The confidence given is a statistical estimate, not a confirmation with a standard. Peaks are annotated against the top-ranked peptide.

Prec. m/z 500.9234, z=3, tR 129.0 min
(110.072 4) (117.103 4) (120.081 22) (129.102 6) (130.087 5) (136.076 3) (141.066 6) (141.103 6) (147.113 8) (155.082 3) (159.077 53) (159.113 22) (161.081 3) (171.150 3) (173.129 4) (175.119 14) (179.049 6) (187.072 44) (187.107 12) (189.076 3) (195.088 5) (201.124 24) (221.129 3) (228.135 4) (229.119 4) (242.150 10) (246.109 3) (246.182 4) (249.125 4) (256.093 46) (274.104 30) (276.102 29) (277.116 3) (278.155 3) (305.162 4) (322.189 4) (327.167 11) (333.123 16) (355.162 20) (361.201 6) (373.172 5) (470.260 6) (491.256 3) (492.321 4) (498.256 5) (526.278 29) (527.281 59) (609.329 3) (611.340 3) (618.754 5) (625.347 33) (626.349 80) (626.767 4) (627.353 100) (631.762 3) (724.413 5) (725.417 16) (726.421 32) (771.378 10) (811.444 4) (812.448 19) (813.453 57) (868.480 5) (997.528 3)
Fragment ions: 110.072 [imm H], 120.081 [imm F], 175.119 [y1], 228.135 [b2], 361.201 [y2], 498.256 [y3], 611.340 [y4], 724.413 [y5], 868.480 [y7], 997.528 [y8]
Interpretation: VQEFESGLLHWR
P(correct): 90%
Other possibilities: none in contention
Calculated monoisotopic mass: 1499.7521 Da
Error: -2.5 ppm

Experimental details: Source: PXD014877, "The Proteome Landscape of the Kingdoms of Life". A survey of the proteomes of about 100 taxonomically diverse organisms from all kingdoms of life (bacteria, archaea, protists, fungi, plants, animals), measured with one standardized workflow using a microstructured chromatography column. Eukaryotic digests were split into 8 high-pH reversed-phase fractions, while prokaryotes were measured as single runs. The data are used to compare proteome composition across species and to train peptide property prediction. Experimental condition: organism: Gallus gallus; fraction: high-pH fraction 7. The peptides result from digestion with trypsin. The fragmentation method was HCD, and the measurements were made on Q Exactive.